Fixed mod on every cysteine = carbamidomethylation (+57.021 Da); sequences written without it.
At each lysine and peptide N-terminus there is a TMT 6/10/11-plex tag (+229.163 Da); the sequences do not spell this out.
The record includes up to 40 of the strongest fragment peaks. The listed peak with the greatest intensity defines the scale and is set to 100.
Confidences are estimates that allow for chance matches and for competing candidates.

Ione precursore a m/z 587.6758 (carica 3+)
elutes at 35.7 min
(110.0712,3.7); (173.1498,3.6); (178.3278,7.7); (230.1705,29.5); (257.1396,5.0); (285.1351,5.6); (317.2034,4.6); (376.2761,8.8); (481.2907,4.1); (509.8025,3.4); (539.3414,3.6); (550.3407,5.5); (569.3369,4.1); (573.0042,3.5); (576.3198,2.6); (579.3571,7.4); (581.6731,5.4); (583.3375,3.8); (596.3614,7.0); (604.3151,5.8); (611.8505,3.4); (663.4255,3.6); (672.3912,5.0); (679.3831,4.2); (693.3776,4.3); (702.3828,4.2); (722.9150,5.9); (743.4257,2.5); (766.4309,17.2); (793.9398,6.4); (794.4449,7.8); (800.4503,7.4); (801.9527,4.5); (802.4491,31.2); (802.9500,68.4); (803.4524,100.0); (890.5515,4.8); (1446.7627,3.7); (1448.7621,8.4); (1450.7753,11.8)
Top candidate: STGEKGFGYK
Confidence in the match: 99%
Modifications: only the fixed ones
Elemental formula: C72[13C]12H132N15[15N]3O22
Theoretical neutral mass: 1760.0077 Da
Error: -1.2 ppm
Backbone bonds with an ion: 8 of 9
Taxon: Homo sapiens
Neutral mass: 1760.006 Da
Specificity: one end was not made by the enzyme
Residues whose order the peaks leave open: G3-E4
Peak labels:
230.1705: whole tag
317.2034: b1
376.2761: y1
481.2907: b5(2+)
509.8025: b6(2+)
539.3414: y2
576.3198: a4
579.3571: y6(2+)
581.6731: prec-H2O(3+)
583.3375: b7(2+)
596.3614: y3
604.3151: b4
611.8505: b8(2+)
672.3912: y8(2+)
693.3776: b9(2+)
722.9150: y9(2+)
743.4257: y4
800.4503: y5

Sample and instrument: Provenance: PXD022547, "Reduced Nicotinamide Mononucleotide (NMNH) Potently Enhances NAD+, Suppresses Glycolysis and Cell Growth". The sample is from Homo sapiens. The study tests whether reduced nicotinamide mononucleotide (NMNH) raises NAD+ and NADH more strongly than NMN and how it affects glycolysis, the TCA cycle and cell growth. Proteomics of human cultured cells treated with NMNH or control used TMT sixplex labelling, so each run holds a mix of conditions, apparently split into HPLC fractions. Sample details: material: cultured cells. The enzyme used for digestion was trypsin. MS instrument: Orbitrap Fusion Lumos | fragmentation: HCD.